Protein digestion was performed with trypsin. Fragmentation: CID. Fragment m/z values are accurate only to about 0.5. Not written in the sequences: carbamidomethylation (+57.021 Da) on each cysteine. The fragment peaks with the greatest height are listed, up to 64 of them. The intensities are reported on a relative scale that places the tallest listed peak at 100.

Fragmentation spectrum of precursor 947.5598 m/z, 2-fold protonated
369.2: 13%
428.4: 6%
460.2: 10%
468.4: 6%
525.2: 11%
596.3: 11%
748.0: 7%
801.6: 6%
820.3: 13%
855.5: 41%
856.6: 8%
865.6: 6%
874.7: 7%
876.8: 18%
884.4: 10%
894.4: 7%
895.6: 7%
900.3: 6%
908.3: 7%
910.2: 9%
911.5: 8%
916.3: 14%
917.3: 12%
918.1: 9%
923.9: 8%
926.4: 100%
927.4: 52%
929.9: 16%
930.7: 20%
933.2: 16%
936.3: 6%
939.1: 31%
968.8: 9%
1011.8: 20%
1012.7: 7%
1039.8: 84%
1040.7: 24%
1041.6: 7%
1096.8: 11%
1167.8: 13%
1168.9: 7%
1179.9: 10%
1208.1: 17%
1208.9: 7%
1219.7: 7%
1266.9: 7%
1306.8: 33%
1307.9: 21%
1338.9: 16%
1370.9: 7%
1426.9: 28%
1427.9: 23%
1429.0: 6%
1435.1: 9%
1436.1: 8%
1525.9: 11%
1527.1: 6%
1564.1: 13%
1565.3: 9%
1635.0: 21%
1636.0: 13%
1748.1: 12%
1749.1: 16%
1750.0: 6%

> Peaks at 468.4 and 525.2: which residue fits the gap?
Subtraction gives 56.8, which matches the residue mass of glycine (G) (57.0).

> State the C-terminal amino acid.
K, lysine.

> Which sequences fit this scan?
[+43.0058]-VILVGGSTRIPAVQEAIK, probability 0.90

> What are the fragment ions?
mz,ion
926.4,b9
1039.8,b10
927.4,b9 M+1
855.5,y8
1306.8,b13
1426.9,y14
1040.7,b10 M+1
1427.9,y14 M+1
1307.9,b13 M+1
1635.0,b16
1011.8,a10
876.8,y17²⁺
1749.1,b17 M+1
1636.0,b16 M+1
1564.1,b15
369.2,b3
820.3,y16²⁺
1748.1,b17
525.2,b5
1525.9,y15
1179.9,a12
460.2,y4
968.8,y9
1435.1,b14
856.6,y8 M+1
1436.1,b14 M+1
874.7,b17²⁺
1527.1,y15 M+1
468.4,b4

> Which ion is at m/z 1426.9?
mz=1426.9; ion=y14; description=the last 14 residues (GGSTRIPAVQEAIK), charge 1+